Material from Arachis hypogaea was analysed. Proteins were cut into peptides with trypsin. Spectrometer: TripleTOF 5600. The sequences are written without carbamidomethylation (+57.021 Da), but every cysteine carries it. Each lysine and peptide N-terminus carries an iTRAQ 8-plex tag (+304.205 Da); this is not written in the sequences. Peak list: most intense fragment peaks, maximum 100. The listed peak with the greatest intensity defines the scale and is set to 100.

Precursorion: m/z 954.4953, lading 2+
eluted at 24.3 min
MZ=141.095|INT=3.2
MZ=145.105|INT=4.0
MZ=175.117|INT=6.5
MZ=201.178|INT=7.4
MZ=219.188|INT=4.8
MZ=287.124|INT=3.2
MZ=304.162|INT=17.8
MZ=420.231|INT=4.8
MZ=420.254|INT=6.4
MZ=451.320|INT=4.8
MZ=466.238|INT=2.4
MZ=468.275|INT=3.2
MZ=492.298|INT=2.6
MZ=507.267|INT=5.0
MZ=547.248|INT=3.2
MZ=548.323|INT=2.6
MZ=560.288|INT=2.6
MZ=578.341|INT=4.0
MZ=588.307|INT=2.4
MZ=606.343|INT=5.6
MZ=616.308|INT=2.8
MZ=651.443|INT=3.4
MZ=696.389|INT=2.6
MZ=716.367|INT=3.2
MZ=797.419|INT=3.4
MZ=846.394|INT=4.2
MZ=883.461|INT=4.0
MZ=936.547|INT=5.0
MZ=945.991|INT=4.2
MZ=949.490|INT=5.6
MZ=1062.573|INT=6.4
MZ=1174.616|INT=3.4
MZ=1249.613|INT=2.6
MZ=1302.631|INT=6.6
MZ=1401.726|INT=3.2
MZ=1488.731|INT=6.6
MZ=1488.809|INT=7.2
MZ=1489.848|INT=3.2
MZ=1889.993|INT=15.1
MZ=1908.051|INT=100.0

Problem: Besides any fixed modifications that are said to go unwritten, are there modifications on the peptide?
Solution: None.

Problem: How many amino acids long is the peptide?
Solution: 13 amino acid residues.

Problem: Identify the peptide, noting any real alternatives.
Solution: DSVQSQLWLQDER, 99%

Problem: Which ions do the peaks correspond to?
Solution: {"y1": 175.12, "y2": 304.16, "b1": 420.23, "b2": 507.27, "y4": 547.25, "a3": 578.34, "b3": 606.34, "y6": 846.39, "precursor-NH3++": 945.99, "b6": 949.49, "b7": 1062.57, "y10": 1302.63, "y11": 1401.73, "y12": 1488.73}

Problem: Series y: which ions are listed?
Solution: y1, y2, y4, y6, y10, y11 and y12.

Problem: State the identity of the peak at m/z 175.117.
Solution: The ion y1 gives the peak at m/z 175.117; it corresponds to the last residue (R), charge 1+.

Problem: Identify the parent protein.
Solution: BZIP domain-containing protein (Ahy_Scaffold1g107387, A0A444WVI3), residues 404 to 416.

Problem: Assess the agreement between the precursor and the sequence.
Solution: The m/z calculates to 954.4919, so the error is +3.6 ppm.